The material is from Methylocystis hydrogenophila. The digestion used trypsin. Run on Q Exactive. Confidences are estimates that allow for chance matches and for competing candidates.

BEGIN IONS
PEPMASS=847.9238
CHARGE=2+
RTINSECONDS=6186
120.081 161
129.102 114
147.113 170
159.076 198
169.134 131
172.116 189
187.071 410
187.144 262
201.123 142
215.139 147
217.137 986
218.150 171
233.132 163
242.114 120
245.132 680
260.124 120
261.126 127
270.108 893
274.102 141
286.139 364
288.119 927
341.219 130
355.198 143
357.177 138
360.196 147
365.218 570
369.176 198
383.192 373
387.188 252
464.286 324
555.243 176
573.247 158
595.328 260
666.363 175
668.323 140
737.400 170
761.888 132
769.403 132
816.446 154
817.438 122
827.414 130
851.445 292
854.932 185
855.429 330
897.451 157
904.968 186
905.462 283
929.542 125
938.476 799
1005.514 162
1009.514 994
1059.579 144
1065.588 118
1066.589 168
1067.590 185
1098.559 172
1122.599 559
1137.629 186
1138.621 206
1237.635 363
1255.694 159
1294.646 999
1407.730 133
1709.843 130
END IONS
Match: DATLGDLASNAAMVFAK (very high)
Formula: C73H119N19O25S; Precursor error: -0.9 ppm; Share of listed intensity explained: 62%; Bonds covered: 15 of 16; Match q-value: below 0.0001; Residues whose order the peaks leave open: D1-A2
Assignments: y13 1294.646, y10 1009.514, b3 288.119, b3-H2O 270.108, y9 938.476, y3 365.218, y11 1122.599, b2 187.071, b4-H2O 383.192, LGD internal 286.139, y12 1237.635, y4 464.286, y8 851.445, TL-CO internal 187.144, y5 595.328, TLGD internal 387.188, a2 159.076, b6-H2O 555.243, y6 666.363, y2 218.150, y1 147.113, y7 737.400, F immonium 120.081, b6 573.247, TL internal 215.139, y2-NH3 201.123, b7-H2O 668.323, GDLA internal 357.177, y14 1407.730, a3 260.124, y1-H2O 129.102